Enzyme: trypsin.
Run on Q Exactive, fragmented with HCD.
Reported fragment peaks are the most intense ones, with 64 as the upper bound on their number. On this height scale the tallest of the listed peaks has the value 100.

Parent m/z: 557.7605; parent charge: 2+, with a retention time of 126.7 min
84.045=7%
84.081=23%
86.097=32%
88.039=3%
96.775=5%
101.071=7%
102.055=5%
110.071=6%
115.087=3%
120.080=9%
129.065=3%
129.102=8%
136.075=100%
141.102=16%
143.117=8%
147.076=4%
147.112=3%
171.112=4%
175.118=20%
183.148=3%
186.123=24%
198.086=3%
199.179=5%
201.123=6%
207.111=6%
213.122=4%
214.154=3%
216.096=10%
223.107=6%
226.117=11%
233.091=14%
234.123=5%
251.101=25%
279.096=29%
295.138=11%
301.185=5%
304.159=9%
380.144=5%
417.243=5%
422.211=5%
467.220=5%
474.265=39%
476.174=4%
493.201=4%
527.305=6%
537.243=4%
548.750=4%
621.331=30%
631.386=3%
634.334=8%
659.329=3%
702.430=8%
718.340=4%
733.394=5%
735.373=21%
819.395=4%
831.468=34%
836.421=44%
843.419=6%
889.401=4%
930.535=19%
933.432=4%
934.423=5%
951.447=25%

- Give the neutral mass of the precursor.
  The neutral mass is 1113.506 Da, from (m/z − 1.00728) × 2.

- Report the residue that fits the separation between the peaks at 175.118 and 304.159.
  The gap comes to 129.041. The residue that fits is glutamate (E), residue mass 129.043.

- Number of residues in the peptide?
  It has 9 residues.

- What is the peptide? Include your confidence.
  YDTNFGIER
Certainty: very strong, 99%

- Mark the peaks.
  84.05: imm. E-18
86.10: imm. L/I
88.04: imm. D
102.06: imm. E
120.08: imm. F
136.08: imm. Y
143.12: int GI-28
171.11: int GI
175.12: y1
198.09: int TN-18
216.10: int TN
251.10: a2
279.10: b2
304.16: y2
380.14: b3
417.24: y3
467.22: y8-18^2
474.27: y4
476.17: b4-18
548.75: prec-18^2
621.33: y5
735.37: y6
819.40: y7-17
836.42: y7
933.43: y8-18
934.42: y8-17
951.45: y8